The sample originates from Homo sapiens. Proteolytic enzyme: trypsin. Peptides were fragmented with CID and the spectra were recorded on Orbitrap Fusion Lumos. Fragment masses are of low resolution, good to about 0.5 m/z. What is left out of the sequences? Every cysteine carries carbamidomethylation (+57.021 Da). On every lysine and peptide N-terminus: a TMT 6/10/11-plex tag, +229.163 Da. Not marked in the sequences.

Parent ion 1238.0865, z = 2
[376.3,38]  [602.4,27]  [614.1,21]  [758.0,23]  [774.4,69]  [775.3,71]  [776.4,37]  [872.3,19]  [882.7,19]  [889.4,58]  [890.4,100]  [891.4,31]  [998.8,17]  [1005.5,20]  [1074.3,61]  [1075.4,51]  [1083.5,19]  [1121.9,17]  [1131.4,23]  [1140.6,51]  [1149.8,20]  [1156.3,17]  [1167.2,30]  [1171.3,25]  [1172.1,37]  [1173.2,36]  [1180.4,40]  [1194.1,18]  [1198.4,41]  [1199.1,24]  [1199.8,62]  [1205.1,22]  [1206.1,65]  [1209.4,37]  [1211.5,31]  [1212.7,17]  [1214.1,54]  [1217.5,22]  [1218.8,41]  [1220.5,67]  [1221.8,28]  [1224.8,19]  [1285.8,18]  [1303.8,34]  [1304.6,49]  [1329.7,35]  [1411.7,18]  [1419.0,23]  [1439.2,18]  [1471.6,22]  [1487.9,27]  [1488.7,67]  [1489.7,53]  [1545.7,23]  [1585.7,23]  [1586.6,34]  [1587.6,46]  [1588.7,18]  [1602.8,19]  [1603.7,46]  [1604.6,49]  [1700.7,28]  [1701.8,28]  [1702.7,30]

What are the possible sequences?
GTGQSDDS[Phospho]DIWDDTALIK
Confidence: 0.98

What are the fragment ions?
y1 at 376.3, y3 at 602.4, y5 at 774.4, b6 at 775.3, b6 isotope at 776.4, b7-18 at 872.3, y6 at 889.4, b7 at 890.4, b7 isotope at 891.4, b9-98 at 1074.3, b9-98 isotope at 1075.4, b9 at 1172.1, y9 at 1303.8, b11 at 1471.6, y11-98 at 1487.9, y11 at 1585.7, b12 at 1586.6, y12-98 at 1602.8, y12 at 1700.7, y12 isotope at 1701.8

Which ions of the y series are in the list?
y1, y3, y5, y6, y9, y11 and y12.

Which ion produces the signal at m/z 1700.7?
Assignment for m/z 1700.7: y12, i.e. the last 12 residues (DSDIWDDTALIK), charge 1+.

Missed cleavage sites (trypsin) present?
Zero.